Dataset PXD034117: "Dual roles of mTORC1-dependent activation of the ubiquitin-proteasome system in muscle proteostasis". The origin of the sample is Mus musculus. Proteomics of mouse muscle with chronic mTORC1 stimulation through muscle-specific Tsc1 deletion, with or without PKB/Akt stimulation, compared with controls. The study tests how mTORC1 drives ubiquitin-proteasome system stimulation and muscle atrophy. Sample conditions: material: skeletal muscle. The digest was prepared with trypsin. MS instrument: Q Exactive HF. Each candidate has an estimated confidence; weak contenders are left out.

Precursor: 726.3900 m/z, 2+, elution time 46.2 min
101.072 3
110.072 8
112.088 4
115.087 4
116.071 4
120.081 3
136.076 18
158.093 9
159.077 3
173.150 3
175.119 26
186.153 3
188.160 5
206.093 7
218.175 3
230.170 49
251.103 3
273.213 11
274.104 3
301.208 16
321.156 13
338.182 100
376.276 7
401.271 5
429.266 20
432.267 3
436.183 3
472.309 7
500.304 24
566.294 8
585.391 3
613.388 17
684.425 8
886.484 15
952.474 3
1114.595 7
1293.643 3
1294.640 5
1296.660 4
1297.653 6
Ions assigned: 175.119 [y1 +R], 338.182 [y2 +Y], 566.294 [y4 +LD], 952.474 [y8], 301.208 [b1 +[TMT6plex]-A], 429.266 [b2 +Q], 500.304 [b3 +A], 613.388 [b4 +L], 684.425 [b5 +A], 886.484 [b7 +SD], 1114.595 [b9 +LD], 158.093 [y1-NH3], 321.156 [y2-NH3], 436.183 [y3-NH3], 273.213 [a1], 401.271 [a2], 472.309 [a3], 585.391 [a4], 159.077 [int AS], 274.104 [int ASD], 101.072 [imm(Q)], 112.088 [imm(R-NH3)], 136.076 [imm(Y)], 230.170 [tag ion]
Suggested sequence: [TMT6plex]-AQALASDLDYR
Match confidence: 0.99
Chemical formula: C60[13C]4H103N16[15N]O21
Calculated mass: 1450.7619 Da
Precursor mass error: +2.4 ppm
Explained intensity: 84%
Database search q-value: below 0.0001
Source protein: Nebulin-related-anchoring protein (Nrap, Q80XB4)
Location: 640-650